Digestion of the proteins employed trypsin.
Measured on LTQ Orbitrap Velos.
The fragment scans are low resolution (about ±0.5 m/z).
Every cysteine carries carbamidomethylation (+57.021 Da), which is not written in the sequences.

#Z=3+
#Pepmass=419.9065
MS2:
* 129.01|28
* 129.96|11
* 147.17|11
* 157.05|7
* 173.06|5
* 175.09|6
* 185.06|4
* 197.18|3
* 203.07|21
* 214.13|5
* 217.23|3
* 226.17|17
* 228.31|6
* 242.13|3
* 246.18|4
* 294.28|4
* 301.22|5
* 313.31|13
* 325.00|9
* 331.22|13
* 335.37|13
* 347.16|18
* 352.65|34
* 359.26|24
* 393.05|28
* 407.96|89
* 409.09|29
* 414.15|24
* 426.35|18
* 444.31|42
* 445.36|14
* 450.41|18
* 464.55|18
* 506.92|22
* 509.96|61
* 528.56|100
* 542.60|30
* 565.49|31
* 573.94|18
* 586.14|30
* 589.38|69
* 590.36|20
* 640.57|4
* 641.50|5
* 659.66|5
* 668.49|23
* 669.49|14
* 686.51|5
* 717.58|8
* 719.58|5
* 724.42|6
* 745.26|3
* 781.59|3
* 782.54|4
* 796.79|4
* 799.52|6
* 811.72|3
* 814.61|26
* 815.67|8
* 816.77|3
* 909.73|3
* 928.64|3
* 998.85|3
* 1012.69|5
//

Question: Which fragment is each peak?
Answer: 147.17 is y1, 175.09 is a2, 185.06 is b2-H2O, 203.07 is b2, 228.31 is y2-H2O, 246.18 is y2, 331.22 is b3, 335.37 is b6^2, 352.65 is y9^3, 359.26 is y3 or y6^2, 393.05 is b7^2, 407.96 is y7^2, 414.15 is p-H2O^3, 426.35 is b4-H2O, 444.31 is b4, 445.36 is b4 iso1, 450.41 is b8^2, 464.55 is y8^2, 506.92 is b9^2, 528.56 is y9^2, 586.14 is y10^2, 589.38 is y5, 590.36 is y5 iso1, 717.58 is y6, 814.61 is y7, 815.67 is y7 iso1, 1012.69 is b9

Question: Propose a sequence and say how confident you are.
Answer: SDKIPKDDIVK 99%

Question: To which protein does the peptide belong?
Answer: Uncharacterized protein (D5086_020631, A0ACC4BLY2), residues 411 to 421; number of other genes with the same peptide: 1.

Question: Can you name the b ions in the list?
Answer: b2, b3, b4, b6, b7, b8 and b9.

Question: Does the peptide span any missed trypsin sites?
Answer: missed=2; after K3 and K6.

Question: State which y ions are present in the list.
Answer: y1, y2, y5, y6, y7, y8, y9 and y10.